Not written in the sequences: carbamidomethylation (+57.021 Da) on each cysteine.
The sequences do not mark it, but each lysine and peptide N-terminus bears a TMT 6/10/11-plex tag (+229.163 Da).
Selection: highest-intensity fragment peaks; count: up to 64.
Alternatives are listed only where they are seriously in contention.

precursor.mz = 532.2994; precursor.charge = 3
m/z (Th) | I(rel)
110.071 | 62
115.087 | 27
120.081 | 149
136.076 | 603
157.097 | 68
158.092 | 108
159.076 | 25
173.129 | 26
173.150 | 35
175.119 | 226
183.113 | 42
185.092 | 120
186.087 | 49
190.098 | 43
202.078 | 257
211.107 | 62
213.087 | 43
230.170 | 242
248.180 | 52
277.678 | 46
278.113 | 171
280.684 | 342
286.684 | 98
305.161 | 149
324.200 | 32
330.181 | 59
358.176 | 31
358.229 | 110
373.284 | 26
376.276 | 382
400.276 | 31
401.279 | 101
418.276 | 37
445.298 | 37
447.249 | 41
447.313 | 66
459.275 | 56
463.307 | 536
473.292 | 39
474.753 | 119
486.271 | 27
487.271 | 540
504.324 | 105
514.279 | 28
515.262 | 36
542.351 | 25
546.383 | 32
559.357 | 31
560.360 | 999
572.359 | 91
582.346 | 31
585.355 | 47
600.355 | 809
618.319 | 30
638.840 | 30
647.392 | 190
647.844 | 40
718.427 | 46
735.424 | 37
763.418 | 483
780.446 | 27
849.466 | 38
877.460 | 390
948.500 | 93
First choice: QEIYNASPSK
Confidence: 0.99
Modifications: only the fixed ones; Chemical formula: C65[13C]8H117N15[15N]2O22; Error: -0.3 ppm; Bonds covered: 9 of 9; Measured neutral mass: 1593.876 Da; Stretches of unproven order: none
Marked peaks:
136.076	imm Y
157.097	int SP-CO
158.092	int NA-CO
159.076	int AS
185.092	int SP
186.087	int NA
230.170	tag ion
278.113	int YN
280.684	y(3)++
324.200	y(4)++
358.229	b(1)
376.276	y(1)
445.298	y(2)-H2O
459.275	a(2)
463.307	y(2)
487.271	b(2)
542.351	y(3)-H2O
560.360	y(3)
572.359	a(3)
582.346	b(3)-H2O
600.355	b(3)
647.392	y(4)
718.427	y(5)
735.424	a(4)
763.418	b(4)
849.466	a(5)
877.460	b(5)
948.500	b(6)

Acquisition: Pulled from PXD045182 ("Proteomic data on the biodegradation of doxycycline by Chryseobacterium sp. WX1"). Sample: Chryseobacterium sp. P567. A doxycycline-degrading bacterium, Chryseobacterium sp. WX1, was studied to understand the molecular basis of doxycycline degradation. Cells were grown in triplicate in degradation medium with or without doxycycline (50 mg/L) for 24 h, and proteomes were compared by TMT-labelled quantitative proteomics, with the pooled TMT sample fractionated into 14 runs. The sample: strain: WX1; material: cells; time: 24 h; medium: doxycycline degradation medium. The proteins had been digested by trypsin. Fragmentation was carried out by HCD, with Orbitrap Exploris 480 as the instrument.